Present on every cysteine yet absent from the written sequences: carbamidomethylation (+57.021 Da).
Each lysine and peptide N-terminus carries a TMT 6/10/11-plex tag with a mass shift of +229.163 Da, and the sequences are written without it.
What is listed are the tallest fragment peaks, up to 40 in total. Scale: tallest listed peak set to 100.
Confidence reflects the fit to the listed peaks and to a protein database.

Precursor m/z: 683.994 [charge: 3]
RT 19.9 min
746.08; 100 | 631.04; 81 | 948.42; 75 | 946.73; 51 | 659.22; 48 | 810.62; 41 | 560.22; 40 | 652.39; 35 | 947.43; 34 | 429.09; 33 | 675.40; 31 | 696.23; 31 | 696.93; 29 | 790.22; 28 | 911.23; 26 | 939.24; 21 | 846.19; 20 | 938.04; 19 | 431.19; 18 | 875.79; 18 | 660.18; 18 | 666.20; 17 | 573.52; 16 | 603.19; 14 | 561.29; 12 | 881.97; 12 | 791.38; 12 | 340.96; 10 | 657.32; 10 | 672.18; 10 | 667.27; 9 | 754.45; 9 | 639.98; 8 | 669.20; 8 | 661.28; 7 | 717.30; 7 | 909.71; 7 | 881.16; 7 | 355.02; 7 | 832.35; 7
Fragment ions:
  431.19 y5+
  560.22 y6+
  675.40 y7+
  790.22 y8+
  696.23 y11++
  875.79 y15++
  659.22 b5+
  573.52 b7++
  631.04 b8++
  746.08 b10++
  810.62 b11++
  846.19 b12++
  909.71 b14++
  657.32 y7-H2O+
  561.29 y6+ isotope
  660.18 b5+ isotope
  791.38 y8+ isotope
Matches:
* AGGEDKEDDDEAAGGR 0.99
Chemical formula: C76[13C]8H134N22[15N]2O35 | Calculated mass: 2048.9653 Da | Matched intensity: 54% | Bonds covered: 9 of 15 | Protein: Zinc finger protein 787 (ZNF787, A0A4X1T5F2) | Residues: 357-372 | Organism: Sus scrofa | Measured neutral mass: 2048.960 Da | Stretches of unproven order: G2-D5, K6-E7, A13-G14, G15-R16

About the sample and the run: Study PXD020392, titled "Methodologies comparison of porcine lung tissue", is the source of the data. Sample: Sus scrofa domesticus. The sample: material: lung tissue; tmt mix: control and hydrogen sulfide inhalation lung samples; fraction: fraction 4. The proteins had been digested by trypsin. Tandem mass spectra were obtained on Orbitrap Fusion Lumos by means of CID fragmentation. Fragment m/z values are accurate only to about 0.5.